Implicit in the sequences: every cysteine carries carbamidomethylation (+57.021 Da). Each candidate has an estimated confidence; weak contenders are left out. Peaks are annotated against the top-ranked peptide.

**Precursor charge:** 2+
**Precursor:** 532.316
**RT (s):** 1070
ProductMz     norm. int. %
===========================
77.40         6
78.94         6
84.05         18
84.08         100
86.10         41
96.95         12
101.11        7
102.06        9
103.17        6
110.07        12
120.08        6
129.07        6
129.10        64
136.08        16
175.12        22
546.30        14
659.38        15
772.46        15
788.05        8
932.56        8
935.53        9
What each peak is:
m/z 175.12: y_1
m/z 546.30: y_6
m/z 659.38: y_7
m/z 772.46: y_8
m/z 935.53: y_9
m/z 101.11: a_1
m/z 84.08: immonium K-NH3
m/z 86.10: immonium L/I
m/z 136.08: immonium Y
First choice: KYLLGTAAAR 0.99
Calculated monoisotopic mass: 1062.6186 Da | Explained intensity: 60% | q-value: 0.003 | Observed mass: 1062.617 Da

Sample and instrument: enzyme=trypsin. Fragmentation was done with HCD.